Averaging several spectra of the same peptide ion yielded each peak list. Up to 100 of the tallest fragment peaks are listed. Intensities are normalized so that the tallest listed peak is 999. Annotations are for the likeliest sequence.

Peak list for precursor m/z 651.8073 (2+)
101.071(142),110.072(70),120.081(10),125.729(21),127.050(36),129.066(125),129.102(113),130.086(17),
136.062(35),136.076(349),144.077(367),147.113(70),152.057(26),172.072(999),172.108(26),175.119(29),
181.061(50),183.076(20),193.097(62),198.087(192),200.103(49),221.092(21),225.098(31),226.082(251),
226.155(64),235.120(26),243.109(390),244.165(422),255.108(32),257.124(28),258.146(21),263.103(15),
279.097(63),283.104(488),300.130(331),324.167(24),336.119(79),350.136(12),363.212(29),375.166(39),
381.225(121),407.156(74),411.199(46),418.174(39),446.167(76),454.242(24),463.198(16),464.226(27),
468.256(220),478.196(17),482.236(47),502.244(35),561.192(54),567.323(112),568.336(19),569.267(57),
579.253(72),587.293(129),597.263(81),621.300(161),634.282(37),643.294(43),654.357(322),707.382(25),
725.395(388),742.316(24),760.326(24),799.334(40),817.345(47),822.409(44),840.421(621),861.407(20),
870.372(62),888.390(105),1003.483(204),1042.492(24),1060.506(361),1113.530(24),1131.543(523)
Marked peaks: 147.113 y1; 244.165 y2; 381.225 y3; 468.256 y4; 567.323 y5; 654.357 y6; 725.395 y7; 840.421 y8; 1003.483 y9; 502.244 y9++; 1060.506 y10; 1131.543 y11; 172.072 b1; 243.109 b2; 300.130 b3; 463.198 b4; 129.102 y1-H2O; 130.086 y1-NH3; 226.155 y2-H2O; 363.212 y3-H2O; 707.382 y7-H2O; 822.409 y8-H2O; 1042.492 y10-H2O; 1113.530 y11-H2O; 225.098 b2-H2O; 226.082 b2-NH3; 283.104 b3-NH3; 446.167 b4-NH3; 561.192 b5-NH3; 817.345 b8-H2O; 144.077 a1; 643.294 prec-NH3++; 129.066 int AG; 193.097 int GY-CO; 221.092 int GY; 235.120 int HP; 258.146 int ASV; 279.097 int YD; 324.167 int VSH; 336.119 int GYD; 350.136 int YDA; 407.156 int AGYD; 411.199 int SVSH; 101.071 imm Q; 110.072 imm H; 136.076 imm Y; 568.336 y5 isotope
Interpretation: [Carbamyl]-QAGYDASVSHPK
Confidence: confident
Modifications: carbamylation on the N-terminus | Molecular formula: C55H83N17O20 | Theoretical neutral mass: 1301.6000 Da | Protein: Copper-exporting P-type ATPase (copA, Q59385) | Position in protein: 58-69

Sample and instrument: Organism: Escherichia coli. Fragmentation was done with HCD.